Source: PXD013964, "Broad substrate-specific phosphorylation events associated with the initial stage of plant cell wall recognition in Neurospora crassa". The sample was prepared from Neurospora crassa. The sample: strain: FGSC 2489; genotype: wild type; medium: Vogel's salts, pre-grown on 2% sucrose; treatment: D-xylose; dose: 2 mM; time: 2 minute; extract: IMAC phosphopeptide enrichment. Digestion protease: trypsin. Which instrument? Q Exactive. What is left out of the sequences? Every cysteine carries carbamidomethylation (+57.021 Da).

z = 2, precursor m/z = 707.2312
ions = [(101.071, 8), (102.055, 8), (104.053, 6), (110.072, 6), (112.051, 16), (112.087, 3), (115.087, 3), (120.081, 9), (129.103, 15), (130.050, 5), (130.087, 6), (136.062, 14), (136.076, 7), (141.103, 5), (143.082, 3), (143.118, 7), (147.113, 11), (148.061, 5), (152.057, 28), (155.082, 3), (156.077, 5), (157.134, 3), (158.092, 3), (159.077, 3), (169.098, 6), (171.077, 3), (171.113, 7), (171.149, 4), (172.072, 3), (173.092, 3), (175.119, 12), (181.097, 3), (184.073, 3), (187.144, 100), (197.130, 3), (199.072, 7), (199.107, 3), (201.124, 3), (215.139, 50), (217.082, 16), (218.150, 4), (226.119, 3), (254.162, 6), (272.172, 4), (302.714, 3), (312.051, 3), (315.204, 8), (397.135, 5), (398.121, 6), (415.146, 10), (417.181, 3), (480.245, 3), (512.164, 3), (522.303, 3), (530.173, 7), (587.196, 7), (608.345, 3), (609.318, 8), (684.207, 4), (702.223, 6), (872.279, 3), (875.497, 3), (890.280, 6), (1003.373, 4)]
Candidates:
1. TLLGMDGDS[Phospho]ES[Phospho]E - probable, 90%
Chemical formula: C49H82N12O30P2S
Mass error: +1.6 ppm
Explained intensity: 38%
Bond coverage: 2 of 11
Protein's organism: Neurospora crassa
Peak assignments: 148.061 (y1); 215.139 (b2); 130.050 (y1-18); 217.082 (y2-98); 197.130 (b2-18); 187.144 (a2); 417.181 (internal LGMD); 102.055 (immonium E); 104.053 (immonium M)